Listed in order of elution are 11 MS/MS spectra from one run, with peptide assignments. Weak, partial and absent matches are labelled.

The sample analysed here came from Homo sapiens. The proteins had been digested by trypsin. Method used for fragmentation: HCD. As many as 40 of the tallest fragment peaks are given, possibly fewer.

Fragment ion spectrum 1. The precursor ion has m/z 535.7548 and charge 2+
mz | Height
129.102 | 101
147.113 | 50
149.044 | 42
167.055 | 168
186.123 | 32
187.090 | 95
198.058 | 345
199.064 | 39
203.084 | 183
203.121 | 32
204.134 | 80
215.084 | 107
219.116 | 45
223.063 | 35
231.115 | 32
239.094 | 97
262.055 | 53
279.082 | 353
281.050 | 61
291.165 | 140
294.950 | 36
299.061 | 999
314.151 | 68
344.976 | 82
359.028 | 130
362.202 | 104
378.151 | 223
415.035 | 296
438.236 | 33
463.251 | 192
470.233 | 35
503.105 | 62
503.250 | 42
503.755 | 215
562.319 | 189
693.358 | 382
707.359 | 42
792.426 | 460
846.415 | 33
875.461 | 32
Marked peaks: {"y1-H2O+": 129.102, "y1+": 147.113, "y2-H2O+": 186.123, "y2+": 204.134, "b2-CH4SO+": 215.084, "b2+": 279.082, "y3+": 291.165, "b3-CH4SO+": 314.151, "y4+": 362.202, "b3+": 378.151, "y9-CH4SO++": 438.236, "y5+": 463.251, "y9++": 470.233, "precursor-CH4SO++": 503.755, "y6+": 562.319, "y7+": 693.358, "y8+": 792.426, "y9-CH4SO+": 875.461}
Sequence: MM(ox)VMVTASGK
Est. probability: 0.95

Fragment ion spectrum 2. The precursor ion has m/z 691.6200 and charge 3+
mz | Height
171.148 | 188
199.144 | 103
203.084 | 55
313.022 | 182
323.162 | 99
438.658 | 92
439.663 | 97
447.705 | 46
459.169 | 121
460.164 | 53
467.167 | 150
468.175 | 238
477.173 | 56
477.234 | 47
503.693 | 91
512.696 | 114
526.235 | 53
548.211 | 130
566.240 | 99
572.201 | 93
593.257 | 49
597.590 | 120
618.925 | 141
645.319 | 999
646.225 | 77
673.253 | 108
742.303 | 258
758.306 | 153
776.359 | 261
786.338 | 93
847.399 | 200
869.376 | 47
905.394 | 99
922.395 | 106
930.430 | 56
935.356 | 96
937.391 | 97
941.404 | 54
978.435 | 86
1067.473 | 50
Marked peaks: {"y6++": 323.162, "y4+": 477.234, "y6+": 645.319, "b5-H2O+": 646.225, "y7+": 776.359, "y8+": 847.399, "y9+": 978.435}
Sequence: M(ox)MQEQMTGAAMAMPADTNK
Est. probability: 0.35
Other candidates: MM(ox)QEQMTGAAMAMPADTNK (0.30); MMQEQM(ox)TGAAMAMPADTNK (0.25)
Too few site-determining ions to place the modification firmly.

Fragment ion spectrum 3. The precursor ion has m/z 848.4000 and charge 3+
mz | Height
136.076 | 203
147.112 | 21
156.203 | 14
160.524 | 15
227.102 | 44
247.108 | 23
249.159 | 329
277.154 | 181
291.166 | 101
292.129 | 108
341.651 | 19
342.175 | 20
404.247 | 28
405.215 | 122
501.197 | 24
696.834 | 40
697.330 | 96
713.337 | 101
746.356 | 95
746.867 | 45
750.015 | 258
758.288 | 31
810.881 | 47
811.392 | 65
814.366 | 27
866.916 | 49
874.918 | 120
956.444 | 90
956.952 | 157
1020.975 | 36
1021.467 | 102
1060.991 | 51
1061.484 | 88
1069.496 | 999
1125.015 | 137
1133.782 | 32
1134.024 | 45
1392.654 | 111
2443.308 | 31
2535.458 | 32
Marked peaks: {"immonium Y": 136.076, "y1+": 147.112, "int. PE": 227.102, "a2+": 249.159, "b2+": 277.154, "y3+": 291.166, "int. YQ": 292.129, "y4+": 404.247, "b3+": 405.215, "y12++": 696.834, "y12++ 13C": 697.330, "y18+++": 713.337, "y13++": 746.356, "y14++": 810.881, "y15++": 874.918, "y16++": 956.444, "y16++ 13C": 956.952, "y17++": 1020.975, "b17-H2O++": 1060.991, "b17-NH3++": 1061.484, "y18++": 1069.496, "y19-NH3++": 1125.015, "y12+": 1392.654}
Sequence: LYQPEYQEVSTEEQREEISGK at M+1
Est. probability: 0.90

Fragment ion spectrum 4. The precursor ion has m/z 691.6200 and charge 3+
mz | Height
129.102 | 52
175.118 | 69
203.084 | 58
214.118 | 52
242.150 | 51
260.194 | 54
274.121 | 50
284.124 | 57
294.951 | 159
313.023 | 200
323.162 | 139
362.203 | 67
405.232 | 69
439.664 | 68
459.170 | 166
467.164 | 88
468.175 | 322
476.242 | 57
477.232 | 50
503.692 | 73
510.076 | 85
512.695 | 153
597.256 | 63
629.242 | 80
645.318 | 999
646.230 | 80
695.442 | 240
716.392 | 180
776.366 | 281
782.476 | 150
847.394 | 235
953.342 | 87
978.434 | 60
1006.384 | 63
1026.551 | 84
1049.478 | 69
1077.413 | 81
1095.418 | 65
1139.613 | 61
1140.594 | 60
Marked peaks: {"y1-H2O+": 129.102, "int. AM": 203.084, "int. AAM": 274.121, "int. PAD": 284.124, "y6++": 323.162, "y3+": 362.203, "y4+": 477.232, "y6+": 645.318, "b5-H2O+": 646.230, "y7+": 776.366, "y8+": 847.394, "b8+": 953.342, "y9+": 978.434, "b9-H2O+": 1006.384, "y10+": 1049.478, "b10-H2O+": 1077.413, "b10+": 1095.418}
Sequence: M(ox)MQEQMTGAAMAMPADTNK
Est. probability: 0.60
Other candidates: MM(ox)QEQMTGAAMAMPADTNK (0.20); MMQEQM(ox)TGAAMAMPADTNK (0.05)
Too few site-determining ions to place the modification firmly.

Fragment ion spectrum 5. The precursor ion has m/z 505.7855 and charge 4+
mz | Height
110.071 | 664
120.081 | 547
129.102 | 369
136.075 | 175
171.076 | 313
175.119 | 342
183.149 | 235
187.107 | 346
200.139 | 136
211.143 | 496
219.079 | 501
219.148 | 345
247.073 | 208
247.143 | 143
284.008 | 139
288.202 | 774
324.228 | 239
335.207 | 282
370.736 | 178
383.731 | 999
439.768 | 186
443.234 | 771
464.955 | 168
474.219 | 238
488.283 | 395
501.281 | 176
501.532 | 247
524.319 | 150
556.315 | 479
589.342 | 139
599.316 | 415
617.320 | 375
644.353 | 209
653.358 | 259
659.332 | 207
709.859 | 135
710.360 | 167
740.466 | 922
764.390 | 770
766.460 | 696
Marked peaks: {"immonium H": 110.071, "immonium Y": 136.075, "y1+": 175.119, "a2+": 200.139, "y2+": 288.202, "y6++": 370.736, "int. VKPY": 488.283, "precursor-H2O++++": 501.281, "precursor-NH3++++": 501.532, "y9++": 524.319, "b5-NH3+": 599.316, "y11-H2O++": 644.353, "y11++": 653.358, "y6+": 740.466}
Sequence: QVKPYVEEGLHPQ(deam)IIIR
Est. probability: 0.90

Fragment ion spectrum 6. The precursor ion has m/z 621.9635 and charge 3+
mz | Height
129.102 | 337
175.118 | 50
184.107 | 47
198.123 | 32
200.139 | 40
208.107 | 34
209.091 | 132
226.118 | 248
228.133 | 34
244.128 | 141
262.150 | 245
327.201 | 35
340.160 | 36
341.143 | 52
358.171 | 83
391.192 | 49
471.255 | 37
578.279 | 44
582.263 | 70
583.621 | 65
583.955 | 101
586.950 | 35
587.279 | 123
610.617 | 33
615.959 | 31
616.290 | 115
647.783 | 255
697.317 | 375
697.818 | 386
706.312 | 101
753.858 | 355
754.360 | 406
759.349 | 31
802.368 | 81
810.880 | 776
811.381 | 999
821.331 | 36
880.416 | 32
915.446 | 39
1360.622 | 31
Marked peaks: {"y1+": 175.118, "int. NL-CO": 200.139, "b2-H2O+": 226.118, "int. NL": 228.133, "b2+": 244.128, "y2+": 262.150, "int. NLV": 327.201, "b3-H2O+": 340.160, "b3-NH3+": 341.143, "b3+": 358.171, "y3+": 391.192, "b4+": 471.255, "y8++": 582.263, "y13+++": 583.621, "y13+++ 13C": 583.955, "precursor-H2O+++": 615.959, "precursor-NH3+++": 616.290, "y9++": 647.783, "y10++": 697.317, "y10++ 13C": 697.818, "y5+": 706.312, "y11++": 753.858, "y11++ 13C": 754.360, "y12-NH3++": 802.368, "y12++": 810.880, "y12++ 13C": 811.381, "y6+": 821.331}
Sequence: DKNLVMWRDWEESR
Est. probability: 0.99

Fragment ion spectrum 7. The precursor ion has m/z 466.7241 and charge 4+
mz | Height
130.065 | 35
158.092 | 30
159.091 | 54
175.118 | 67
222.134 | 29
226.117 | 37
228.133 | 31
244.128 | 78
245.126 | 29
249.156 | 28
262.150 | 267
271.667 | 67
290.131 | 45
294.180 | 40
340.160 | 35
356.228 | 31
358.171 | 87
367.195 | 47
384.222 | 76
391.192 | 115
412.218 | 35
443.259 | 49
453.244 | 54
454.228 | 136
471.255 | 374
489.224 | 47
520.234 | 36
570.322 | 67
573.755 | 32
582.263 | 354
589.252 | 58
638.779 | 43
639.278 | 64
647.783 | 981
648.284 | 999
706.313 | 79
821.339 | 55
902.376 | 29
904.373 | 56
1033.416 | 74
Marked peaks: {"y1-NH3+": 158.092, "immonium W": 159.091, "y1+": 175.118, "b2-H2O+": 226.117, "int. NL": 228.133, "b2+": 244.128, "y2-NH3+": 245.126, "y2+": 262.150, "b3-H2O+": 340.160, "int. KNL": 356.228, "b3+": 358.171, "y3+": 391.192, "a4+": 443.259, "b4-H2O+": 453.244, "b4-NH3+": 454.228, "b4+": 471.255, "y7++": 489.224, "y4+": 520.234, "b5+": 570.322, "y8-NH3++": 573.755, "y8++": 582.263, "int. MWRD": 589.252, "y9-H2O++": 638.779, "y9-H2O++ 13C": 639.278, "y9++": 647.783, "y9++ 13C": 648.284, "y5+": 706.313, "y6+": 821.339}
Sequence: DKNLVMWRDWEESR
Est. probability: 0.99

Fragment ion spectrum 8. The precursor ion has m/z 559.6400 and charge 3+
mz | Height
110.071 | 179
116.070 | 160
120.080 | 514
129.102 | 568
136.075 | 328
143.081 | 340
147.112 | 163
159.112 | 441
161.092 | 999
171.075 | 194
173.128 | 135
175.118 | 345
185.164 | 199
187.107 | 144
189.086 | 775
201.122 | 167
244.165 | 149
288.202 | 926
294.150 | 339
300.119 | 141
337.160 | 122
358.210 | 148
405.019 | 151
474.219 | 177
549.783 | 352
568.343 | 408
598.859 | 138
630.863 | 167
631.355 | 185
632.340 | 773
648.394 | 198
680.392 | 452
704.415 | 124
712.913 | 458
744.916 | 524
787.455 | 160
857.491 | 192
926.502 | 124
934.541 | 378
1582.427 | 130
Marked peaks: {"y1-H2O+": 129.102, "immonium Y": 136.075, "y1+": 147.112, "a2+": 161.092, "b2-H2O+": 171.075, "b2+": 189.086, "y2+": 294.150, "b3-H2O+": 300.119, "y3-CH4SO+": 358.210, "y5-CH4SO+": 568.343, "y10-CH4SO++": 598.859, "y10++": 630.863, "y5+": 632.340, "y11-CH4SO++": 648.394, "y11++": 680.392, "y12-CH4SO++": 712.913, "y12++": 744.916}
Sequence: TSEVVRLPYPLQM(ox)K
Est. probability: 0.90

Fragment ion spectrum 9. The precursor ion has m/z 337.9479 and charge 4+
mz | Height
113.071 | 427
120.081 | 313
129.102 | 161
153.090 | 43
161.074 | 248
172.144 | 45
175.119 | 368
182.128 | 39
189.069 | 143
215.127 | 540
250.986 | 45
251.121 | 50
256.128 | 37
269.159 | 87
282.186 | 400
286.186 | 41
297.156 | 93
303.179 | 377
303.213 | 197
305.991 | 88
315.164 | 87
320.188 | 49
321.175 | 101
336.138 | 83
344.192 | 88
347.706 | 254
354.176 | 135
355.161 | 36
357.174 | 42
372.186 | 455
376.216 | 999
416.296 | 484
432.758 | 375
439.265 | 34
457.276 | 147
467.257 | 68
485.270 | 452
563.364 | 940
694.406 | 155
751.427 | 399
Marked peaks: {"immonium F": 120.081, "int. GM-CO": 161.074, "a2+": 172.144, "y1+": 175.119, "b2-H2O+": 182.128, "int. GM": 189.069, "y4++": 282.186, "y2-NH3+": 286.186, "b3-H2O+": 297.156, "y2+": 303.213, "b3+": 315.164, "int. GMF": 336.138, "a4+": 344.192, "y5++": 347.706, "b4-H2O+": 354.176, "b4-NH3+": 355.161, "int. ADGL": 357.174, "b4+": 372.186, "y6++": 376.216, "y3+": 416.296, "y7++": 432.758, "a5+": 457.276, "b5-H2O+": 467.257, "b5+": 485.270, "y4+": 563.364, "y5+": 694.406, "y6+": 751.427}
Sequence: KADGLLGMFLKR
Est. probability: 0.99

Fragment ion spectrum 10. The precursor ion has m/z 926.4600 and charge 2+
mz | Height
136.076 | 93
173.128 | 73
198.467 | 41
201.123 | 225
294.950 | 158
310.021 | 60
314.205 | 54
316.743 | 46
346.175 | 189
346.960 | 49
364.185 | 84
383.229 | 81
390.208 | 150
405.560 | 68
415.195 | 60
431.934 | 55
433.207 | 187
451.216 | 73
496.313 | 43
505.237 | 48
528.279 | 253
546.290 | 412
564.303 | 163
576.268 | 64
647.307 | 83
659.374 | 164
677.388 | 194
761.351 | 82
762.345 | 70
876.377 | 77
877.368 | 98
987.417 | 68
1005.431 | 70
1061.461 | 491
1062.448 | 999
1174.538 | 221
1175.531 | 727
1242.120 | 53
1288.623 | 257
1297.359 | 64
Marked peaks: {"immonium Y": 136.076, "a2+": 173.128, "b2+": 201.123, "int. SLI": 314.205, "b3-H2O+": 346.175, "b3+": 364.185, "y3+": 390.208, "b4-H2O+": 433.207, "b4+": 451.216, "y4+": 505.237, "b5-H2O+": 546.290, "b5+": 564.303, "y5+": 576.268, "y6+": 647.307, "b6-H2O+": 659.374, "b6+": 677.388, "y7+": 762.345, "y8+": 877.368, "y9-H2O+": 987.417, "y9+": 1005.431, "y10+": 1062.448, "y11+": 1175.531, "y12+": 1288.623}
Sequence: SIYSLILGQDN(deam)AADQSR
Est. probability: 0.45
Other candidates: SIYSLILGQDNAADQSR at M+1 (0.40); SIYSLILGQ(deam)DNAADQSR (0.05)

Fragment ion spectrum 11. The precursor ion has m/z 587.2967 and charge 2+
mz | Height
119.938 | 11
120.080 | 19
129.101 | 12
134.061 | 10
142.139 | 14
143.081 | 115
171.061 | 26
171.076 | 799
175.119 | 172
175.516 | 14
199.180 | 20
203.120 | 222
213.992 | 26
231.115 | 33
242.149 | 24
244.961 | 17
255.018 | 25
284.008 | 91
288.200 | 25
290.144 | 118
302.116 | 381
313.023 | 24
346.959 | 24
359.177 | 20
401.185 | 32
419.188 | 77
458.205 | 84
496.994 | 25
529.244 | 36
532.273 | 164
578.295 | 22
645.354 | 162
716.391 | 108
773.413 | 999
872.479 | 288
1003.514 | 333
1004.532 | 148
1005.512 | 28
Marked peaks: {"a1+": 143.081, "b1+": 171.076, "y1+": 175.119, "int. MV-CO": 203.120, "int. MV": 231.115, "int. GAL": 242.149, "y2+": 290.144, "b2+": 302.116, "b3+": 401.185, "y3+": 419.188, "b4+": 458.205, "b5+": 529.244, "y4+": 532.273, "precursor-H2O++": 578.295, "y5+": 645.354, "y6+": 716.391, "y7+": 773.413, "y8+": 872.479, "y9+": 1003.514}
Sequence: (ac)-QMVGALLEDR
Est. probability: 0.99